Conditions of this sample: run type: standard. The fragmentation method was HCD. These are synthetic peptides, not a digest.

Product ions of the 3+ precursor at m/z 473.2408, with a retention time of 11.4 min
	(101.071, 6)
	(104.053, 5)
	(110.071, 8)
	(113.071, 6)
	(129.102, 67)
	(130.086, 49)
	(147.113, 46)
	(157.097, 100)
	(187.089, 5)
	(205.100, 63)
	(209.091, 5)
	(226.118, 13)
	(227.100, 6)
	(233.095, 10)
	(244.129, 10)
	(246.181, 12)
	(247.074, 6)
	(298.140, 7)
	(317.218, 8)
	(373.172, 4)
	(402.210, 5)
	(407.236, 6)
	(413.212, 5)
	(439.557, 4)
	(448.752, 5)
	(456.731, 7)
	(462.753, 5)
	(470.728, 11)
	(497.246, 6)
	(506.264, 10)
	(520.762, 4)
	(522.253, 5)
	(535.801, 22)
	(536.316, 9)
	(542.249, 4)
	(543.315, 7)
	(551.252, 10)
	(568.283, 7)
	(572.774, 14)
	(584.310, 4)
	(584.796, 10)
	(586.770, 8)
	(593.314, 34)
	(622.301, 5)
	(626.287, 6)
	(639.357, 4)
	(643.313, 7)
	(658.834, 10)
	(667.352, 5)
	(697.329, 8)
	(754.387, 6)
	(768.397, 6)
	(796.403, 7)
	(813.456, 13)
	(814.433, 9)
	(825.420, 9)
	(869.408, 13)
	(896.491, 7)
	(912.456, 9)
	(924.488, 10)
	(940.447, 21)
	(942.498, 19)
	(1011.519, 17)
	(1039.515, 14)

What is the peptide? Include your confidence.
1. TMDKENRPEAVK, near certain, 99%

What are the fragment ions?
y1-H2O 129.102, a2 205.100, y1-NH3 130.086, y1 147.113, y10 2+ 593.314, y9 2+ 535.801, y8 942.498, y7 813.456, y2 246.181, y10-NH3 2+ 584.796, y11 2+ 658.834, internal DK 244.129, b9 2+ 551.252, y8-H2O 924.488, b2 233.095, b10 2+ 586.770, y3 317.218, internal PEA 298.140, y5 543.315, internal PE 227.100, y7 2+ 407.236, internal ENRP 497.246, internal MD 247.074, internal PE-H2O 209.091, y8-H2O 2+ 462.753, imm(M) 104.053, b9-H2O 2+ 542.249, internal DKE 373.172, y10-H2O 2+ 584.310, y11 3+ 439.557